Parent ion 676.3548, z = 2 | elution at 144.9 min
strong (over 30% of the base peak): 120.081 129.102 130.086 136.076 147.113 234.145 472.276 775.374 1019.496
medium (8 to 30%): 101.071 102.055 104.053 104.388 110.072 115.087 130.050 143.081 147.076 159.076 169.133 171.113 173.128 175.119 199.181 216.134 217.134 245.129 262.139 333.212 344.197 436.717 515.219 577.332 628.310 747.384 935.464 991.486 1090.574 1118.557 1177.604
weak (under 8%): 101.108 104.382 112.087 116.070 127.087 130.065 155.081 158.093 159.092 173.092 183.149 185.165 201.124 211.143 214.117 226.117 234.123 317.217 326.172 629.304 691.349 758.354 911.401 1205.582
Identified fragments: 101.108 = K immonium | 102.055 = E immonium | 112.087 = R-NH3 immonium | 120.081 = F immonium | 129.102 = y1-H2O+ | 130.086 = y1-NH3+ | 147.113 = y1+ | 216.134 = y2-H2O+ | 217.134 = internal FP-CO | 234.145 = y2+ | 245.129 = internal FP | 333.212 = y3+ | 344.197 = internal PFV | 436.717 = b7++ | 515.219 = b4+ | 577.332 = y5+ | 628.310 = b5+ | 758.354 = b6-NH3+ | 775.374 = b6+ | 1019.496 = b8+ | 1090.574 = a9+ | 1118.557 = b9+ | 1177.604 = a10+ | 1205.582 = b10+
ID: NRDELFPFVSK (0.99)
Mods: none | Calculated mass: 1350.6932 Da | Mass error: +1.4 ppm | Matched intensity: 60% | Bonds covered: 7 of 10 | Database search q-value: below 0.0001 | Source protein: GTPase Era (era, Q7WD33) | Location: 130-140 | Species: Bordetella bronchiseptica | Order taken from the database: N1-E4

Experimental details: The sample analysed here came from Bordetella bronchiseptica. The sample: material: cells; medium: Stainer-Scholte medium. The proteins underwent trypsin digestion. The data come from Q Exactive.